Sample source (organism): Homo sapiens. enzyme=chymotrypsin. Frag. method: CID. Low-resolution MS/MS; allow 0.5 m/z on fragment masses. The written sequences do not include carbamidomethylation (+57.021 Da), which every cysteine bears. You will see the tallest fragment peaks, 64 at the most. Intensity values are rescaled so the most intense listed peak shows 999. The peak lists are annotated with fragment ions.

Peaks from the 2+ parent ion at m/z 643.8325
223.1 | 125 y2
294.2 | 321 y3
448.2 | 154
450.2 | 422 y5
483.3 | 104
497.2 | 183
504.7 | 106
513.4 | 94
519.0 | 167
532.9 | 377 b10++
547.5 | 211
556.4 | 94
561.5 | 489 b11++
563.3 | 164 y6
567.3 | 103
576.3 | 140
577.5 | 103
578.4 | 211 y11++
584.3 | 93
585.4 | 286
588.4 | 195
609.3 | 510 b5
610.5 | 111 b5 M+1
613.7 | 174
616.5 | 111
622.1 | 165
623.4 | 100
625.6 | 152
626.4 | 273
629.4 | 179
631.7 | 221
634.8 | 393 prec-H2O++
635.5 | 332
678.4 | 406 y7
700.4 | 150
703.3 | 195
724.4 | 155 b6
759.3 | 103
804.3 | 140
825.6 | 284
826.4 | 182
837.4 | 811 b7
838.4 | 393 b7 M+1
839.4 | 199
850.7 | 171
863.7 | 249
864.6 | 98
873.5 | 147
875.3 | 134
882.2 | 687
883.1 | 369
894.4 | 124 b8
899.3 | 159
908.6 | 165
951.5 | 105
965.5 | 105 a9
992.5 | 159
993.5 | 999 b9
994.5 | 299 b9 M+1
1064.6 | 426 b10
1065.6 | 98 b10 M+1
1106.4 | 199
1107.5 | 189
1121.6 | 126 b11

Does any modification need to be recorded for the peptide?
No reportable modification.

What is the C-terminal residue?
F, that is, phenylalanine.

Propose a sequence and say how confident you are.
MNHLIDIGVAGF 0.99

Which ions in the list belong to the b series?
b5, b6, b7, b8, b9, b10 and b11.

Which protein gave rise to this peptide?
Pancreatic alpha-amylase (AMY2A, P04746), residues 198 to 209; the same sequence is also encoded elsewhere (other genes: 2).